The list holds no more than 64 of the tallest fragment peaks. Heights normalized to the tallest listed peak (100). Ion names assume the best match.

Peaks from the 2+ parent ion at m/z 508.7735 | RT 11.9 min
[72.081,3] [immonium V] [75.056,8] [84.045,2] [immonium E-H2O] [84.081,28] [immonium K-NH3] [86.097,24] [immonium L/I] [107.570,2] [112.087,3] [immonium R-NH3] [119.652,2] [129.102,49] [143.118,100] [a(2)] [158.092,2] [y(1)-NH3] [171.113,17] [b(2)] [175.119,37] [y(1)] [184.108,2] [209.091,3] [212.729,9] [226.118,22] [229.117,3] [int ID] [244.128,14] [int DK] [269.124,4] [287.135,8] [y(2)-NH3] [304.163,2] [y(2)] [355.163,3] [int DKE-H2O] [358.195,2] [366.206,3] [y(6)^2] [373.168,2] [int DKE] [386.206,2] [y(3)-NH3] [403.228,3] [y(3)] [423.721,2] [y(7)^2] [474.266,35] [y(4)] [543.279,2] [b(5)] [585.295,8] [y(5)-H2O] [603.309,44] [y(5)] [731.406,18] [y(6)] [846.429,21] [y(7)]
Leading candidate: GIDKEAVER - very high, 99%
Chemical formula: C42H73N13O16; Explained intensity: 79%; Source protein: Elongation factor Tu (tuf, A0A1I7ND00); Position in protein: 289-297; Precursor neutral mass: 1015.532 Da; Residues whose order the peaks leave open: G1-I2

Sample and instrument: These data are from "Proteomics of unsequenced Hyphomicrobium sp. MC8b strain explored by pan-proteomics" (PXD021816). The sample analysed here came from Hyphomicrobium sp. MC8b. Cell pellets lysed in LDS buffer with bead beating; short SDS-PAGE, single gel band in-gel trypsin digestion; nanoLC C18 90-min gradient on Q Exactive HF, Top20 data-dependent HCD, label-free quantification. Conditions of this sample: strain: MC8b; material: cells; medium: mineral minimal medium; time: exponential phase; genome: PRJEB40967. Digestion protease: trypsin. The instrument in this experiment was Q Exactive HF.